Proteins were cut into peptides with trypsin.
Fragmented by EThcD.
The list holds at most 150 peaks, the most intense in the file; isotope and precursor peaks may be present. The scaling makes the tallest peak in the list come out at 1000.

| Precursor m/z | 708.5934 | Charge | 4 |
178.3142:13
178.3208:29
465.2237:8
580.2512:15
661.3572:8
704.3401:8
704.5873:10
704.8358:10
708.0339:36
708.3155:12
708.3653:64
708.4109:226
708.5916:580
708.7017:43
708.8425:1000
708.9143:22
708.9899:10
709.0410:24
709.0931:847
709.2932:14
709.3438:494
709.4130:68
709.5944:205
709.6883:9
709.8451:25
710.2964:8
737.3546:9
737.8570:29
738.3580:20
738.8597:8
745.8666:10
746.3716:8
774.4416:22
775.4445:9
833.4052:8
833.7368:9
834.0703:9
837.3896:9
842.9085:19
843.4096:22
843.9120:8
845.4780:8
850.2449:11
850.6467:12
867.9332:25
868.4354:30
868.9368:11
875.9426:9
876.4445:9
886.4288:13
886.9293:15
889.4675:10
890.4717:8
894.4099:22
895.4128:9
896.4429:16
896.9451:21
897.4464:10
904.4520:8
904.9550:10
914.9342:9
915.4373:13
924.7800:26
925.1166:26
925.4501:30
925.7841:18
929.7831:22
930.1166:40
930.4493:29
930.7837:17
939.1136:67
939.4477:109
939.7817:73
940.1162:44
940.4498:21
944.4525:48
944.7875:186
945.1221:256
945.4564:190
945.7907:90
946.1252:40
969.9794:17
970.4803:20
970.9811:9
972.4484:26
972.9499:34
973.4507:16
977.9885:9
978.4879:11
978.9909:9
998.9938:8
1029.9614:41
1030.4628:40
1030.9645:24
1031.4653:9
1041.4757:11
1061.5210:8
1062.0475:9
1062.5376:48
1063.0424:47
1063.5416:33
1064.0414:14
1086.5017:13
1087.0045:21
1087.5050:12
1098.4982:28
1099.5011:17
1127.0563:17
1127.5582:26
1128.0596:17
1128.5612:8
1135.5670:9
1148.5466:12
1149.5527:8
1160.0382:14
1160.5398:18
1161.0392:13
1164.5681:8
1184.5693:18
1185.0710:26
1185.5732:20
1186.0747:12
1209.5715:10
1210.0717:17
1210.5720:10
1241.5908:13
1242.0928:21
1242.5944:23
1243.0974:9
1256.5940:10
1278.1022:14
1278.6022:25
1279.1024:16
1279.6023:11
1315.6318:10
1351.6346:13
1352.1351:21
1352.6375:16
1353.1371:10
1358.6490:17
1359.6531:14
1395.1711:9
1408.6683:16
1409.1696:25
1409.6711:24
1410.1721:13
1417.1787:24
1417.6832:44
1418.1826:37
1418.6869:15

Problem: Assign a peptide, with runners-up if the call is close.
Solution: WFNDEKGFGFITPQSGDDLFVHFK [very high]

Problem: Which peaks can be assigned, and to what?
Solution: 465.2237 = c3; 580.2512 = c4; 661.3572 = z5; 704.3401 = precursor-NH3^4; 704.5873 = precursor-NH3^4+i; 704.8358 = precursor-NH3^4+2i; 708.5916 = precursor^4; 708.8425 = precursor^4+i; 737.3546 = y13-NH3^2; 737.8570 = z13^2; 738.3580 = z13^2+i; 738.8597 = z13^2+2i; 745.8666 = y13^2; 746.3716 = y13^2+i; 774.4416 = z6; 775.4445 = z6+H; 833.4052 = y22^3; 833.7368 = y22^3+i; 834.0703 = y22^3+2i; 837.3896 = c6; 842.9085 = c14^2; 843.4096 = c14^2+i; 843.9120 = c14^2+2i; 867.9332 = z15^2; 868.4354 = z15^2+i; 868.9368 = z15^2+2i; 875.9426 = y15^2; 876.4445 = y15^2+i; 886.4288 = c15^2; 886.9293 = c15^2+i; 889.4675 = z7; 890.4717 = z7+H; 894.4099 = c7; 895.4128 = c7+i; 896.4429 = z16^2; 896.9451 = z16^2+i; 897.4464 = z16^2+2i; 904.4520 = y16^2; 904.9550 = y16^2+i; 914.9342 = c16^2; 915.4373 = c16^2+i; 944.4525 = precursor^3; 969.9794 = z17^2; 970.4803 = z17^2+i; 970.9811 = z17^2+2i; 972.4484 = c17^2; 972.9499 = c17^2+i; 973.4507 = c17^2+2i; 977.9885 = y17^2; 978.4879 = y17^2+i; 978.9909 = y17^2+2i; 1029.9614 = c18^2; 1030.4628 = c18^2+i; 1030.9645 = c18^2+2i; 1031.4653 = c18^2+3i; 1041.4757 = c8; 1061.5210 = z9; 1062.5376 = z19^2; 1063.0424 = z19^2+i; 1063.5416 = z19^2+2i; 1064.0414 = z19^2+3i; 1086.5017 = c19^2; 1087.0045 = c19^2+i; 1087.5050 = c19^2+2i; 1098.4982 = c9; 1099.5011 = c9+i; 1127.0563 = z20^2; 1127.5582 = z20^2+i; 1128.0596 = z20^2+2i; 1128.5612 = z20^2+3i; 1148.5466 = z10; 1149.5527 = z10+H; 1160.0382 = c20^2; 1160.5398 = c20^2+i; 1161.0392 = c20^2+2i; 1164.5681 = y10; 1184.5693 = z21^2; 1185.0710 = z21^2+i; 1185.5732 = z21^2+2i; 1186.0747 = z21^2+3i; 1209.5715 = c21^2; 1210.0717 = c21^2+i; 1210.5720 = c21^2+2i; 1241.5908 = z22^2; 1242.0928 = z22^2+i; 1242.5944 = z22^2+2i; 1243.0974 = z22^2+3i; 1278.1022 = c22^2; 1278.6022 = c22^2+i; 1279.1024 = c22^2+2i; 1279.6023 = c22^2+3i; 1351.6346 = c23^2; 1352.1351 = c23^2+i; 1352.6375 = c23^2+2i; 1353.1371 = c23^2+3i; 1358.6490 = c11; 1359.6531 = c11+i

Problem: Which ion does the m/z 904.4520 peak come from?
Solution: m/z 904.4520 is assigned as y16^2, that is, the last 16 residues (GFITPQSGDDLFVHFK), charge 2+.

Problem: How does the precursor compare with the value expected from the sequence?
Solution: A theoretical m/z of 708.5921 puts the error at +1.9 ppm.